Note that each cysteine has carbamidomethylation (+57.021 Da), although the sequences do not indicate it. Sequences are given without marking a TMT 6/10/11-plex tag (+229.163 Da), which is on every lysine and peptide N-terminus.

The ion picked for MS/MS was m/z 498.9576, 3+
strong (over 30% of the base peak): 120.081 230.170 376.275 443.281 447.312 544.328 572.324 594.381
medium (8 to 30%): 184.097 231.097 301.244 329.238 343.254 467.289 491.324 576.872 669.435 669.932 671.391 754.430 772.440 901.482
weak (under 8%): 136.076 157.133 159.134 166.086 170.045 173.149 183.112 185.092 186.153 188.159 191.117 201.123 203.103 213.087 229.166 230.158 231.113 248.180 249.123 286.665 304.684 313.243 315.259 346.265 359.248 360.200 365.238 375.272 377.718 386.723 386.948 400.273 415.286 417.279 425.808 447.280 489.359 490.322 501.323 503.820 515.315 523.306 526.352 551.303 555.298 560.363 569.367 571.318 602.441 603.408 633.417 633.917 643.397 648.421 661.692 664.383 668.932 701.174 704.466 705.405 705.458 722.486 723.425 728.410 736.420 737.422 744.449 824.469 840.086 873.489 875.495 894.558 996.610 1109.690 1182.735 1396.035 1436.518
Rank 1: VNEVTEFAK
Match confidence: 99%
Modifications: only the fixed ones
Elemental formula: C62[13C]8H113N13[15N]2O20
Theoretical neutral mass: 1493.8495 Da
Mass error: +1.0 ppm
Share of listed intensity explained: 70%
Backbone bonds with an ion: 8 of 8
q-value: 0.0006
Protein: Albumin (ALB, P02768)
Organism: Homo sapiens
Measured neutral mass: 1493.851 Da
Specificity: one end was not made by the enzyme
Fragment annotation: imm. F = 120.081, internal-VT-H2O = 183.112, internal-VT = 201.123, internal-TE-CO = 203.103, internal-TE-H2O = 213.087, cleaved tag = 230.170, internal-TE = 231.097, a1 = 301.244, b1 = 329.238, y1-NH3 = 359.248, y1 = 376.275, a2 = 415.286, b2 = 443.281, y2 = 447.312, a3 = 544.328, b3-NH3 = 555.298, b3 = 572.324, y3 = 594.381, a4 = 643.397, b4 = 671.391, y4 = 723.425, a5 = 744.449, b5-H2O = 754.430, b5 = 772.440, y5 = 824.469, a6 = 873.489, b6 = 901.482

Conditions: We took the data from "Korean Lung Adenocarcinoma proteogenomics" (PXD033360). Derived from Homo sapiens. Recorded for this sample: material: lung tissue; clinical group: never-smoker lung adenocarcinoma without EGFR or ALK alteration; extract: tryptic peptides, high-pH reversed-phase fraction, global proteome; fraction: 15. The enzyme used for digestion was trypsin. Fragment spectra were generated by HCD and measured on Q Exactive.